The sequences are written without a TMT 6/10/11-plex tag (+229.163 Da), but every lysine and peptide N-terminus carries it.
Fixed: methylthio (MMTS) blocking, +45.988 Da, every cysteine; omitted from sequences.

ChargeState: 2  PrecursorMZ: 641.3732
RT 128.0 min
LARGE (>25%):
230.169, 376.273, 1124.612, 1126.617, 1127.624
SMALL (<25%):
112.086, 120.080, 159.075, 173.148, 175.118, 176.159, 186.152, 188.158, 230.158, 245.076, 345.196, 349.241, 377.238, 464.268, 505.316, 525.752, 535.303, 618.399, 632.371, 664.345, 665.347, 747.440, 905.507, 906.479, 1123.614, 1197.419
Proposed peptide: FSALEEK - fair; else FSAELEK - speculative
Two adjacent residues could be the other way round.
Fragment annotation under the best match: 120.080 immonium F, 230.169 intact tag, 349.241 a1, 376.273 y1, 377.238 b1, 464.268 b2, 505.316 y2, 535.303 b3, 632.371 p-18^2, 747.440 y4, 905.507 y6, 906.479 b6

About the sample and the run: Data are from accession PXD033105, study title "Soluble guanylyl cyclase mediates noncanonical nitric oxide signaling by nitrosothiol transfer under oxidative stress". Species in the dataset: Mus musculus and Rattus norvegicus. Digestion: trypsin. Mass spectrometer used: Q Exactive HF.